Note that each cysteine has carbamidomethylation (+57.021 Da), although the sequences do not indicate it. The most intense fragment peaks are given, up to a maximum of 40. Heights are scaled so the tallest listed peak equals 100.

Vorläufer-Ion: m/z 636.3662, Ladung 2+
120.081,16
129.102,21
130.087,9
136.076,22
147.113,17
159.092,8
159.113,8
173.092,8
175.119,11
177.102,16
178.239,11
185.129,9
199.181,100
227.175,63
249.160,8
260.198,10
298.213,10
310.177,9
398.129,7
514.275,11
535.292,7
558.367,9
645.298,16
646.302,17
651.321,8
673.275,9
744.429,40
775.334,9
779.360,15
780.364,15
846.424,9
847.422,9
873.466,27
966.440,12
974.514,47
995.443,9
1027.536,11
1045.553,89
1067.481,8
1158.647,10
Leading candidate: ILATEGENALLK
Confidence: firm, 99%
Modified residues: none; Calculated monoisotopic mass: 1270.7133 Da; Matched intensity: 65%; Bonds covered: 8 of 11; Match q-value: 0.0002; Observed mass: 1270.718 Da
Ion assignments:
mz,ion
199.181,a2
1045.553,y10
227.175,b2
974.514,y9
744.429,y7
873.466,y8
129.102,y1-H2O
147.113,y1
514.275,y10-H2O^2
1027.536,y10-H2O
298.213,b3
260.198,y2
1158.647,y11
558.367,y5
185.129,internal-LA
130.087,y1-NH3
173.092,internal-AT

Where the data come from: The sample analysed here came from Moorella thermoacetica ATCC 39073. Conditions of this sample: strain: ATCC 39073. Proteins were proteolysed with trypsin. Fragment spectra were generated by HCD and measured on Orbitrap Fusion Lumos.